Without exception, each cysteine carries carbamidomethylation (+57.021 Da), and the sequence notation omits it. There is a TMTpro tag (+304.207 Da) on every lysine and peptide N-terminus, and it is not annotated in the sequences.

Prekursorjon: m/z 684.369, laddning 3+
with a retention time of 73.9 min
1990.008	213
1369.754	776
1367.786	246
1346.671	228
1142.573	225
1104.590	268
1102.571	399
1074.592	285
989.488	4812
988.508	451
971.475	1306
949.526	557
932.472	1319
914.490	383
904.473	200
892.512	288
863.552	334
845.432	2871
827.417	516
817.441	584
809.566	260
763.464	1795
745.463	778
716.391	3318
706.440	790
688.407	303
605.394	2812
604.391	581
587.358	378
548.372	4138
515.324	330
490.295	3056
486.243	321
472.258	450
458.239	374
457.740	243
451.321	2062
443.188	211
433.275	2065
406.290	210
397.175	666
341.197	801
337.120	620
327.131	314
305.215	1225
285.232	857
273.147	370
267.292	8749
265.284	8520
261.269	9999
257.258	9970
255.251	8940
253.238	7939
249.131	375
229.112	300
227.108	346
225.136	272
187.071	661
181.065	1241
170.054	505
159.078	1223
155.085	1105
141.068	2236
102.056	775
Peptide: QGPEESGLGEGTGPK [99%]
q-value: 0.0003; Order taken from the database: P3-E4
Peak assignments: y1 +K at 451.321; y2 +P at 548.372; y3 +G at 605.394; y4 +T at 706.440; y5 +G at 763.464; y6 +E at 892.512; y7 +G at 949.526; b1 +Q at 433.275; b2 +G at 490.295; b4 +PE at 716.391; b5 +E at 845.432; b6 +S at 932.472; b7 +G at 989.488; b8 +L at 1102.571; b5-H2O at 827.417; b7-H2O at 971.475; b9-NH3 at 1142.573; a5 at 817.441; a6 at 904.473; imm(E) at 102.056; cleaved tag at 305.215

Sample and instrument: Material from Cricetulus griseus was analysed. The protease here was trypsin. The measurements were made on timsTOF Pro.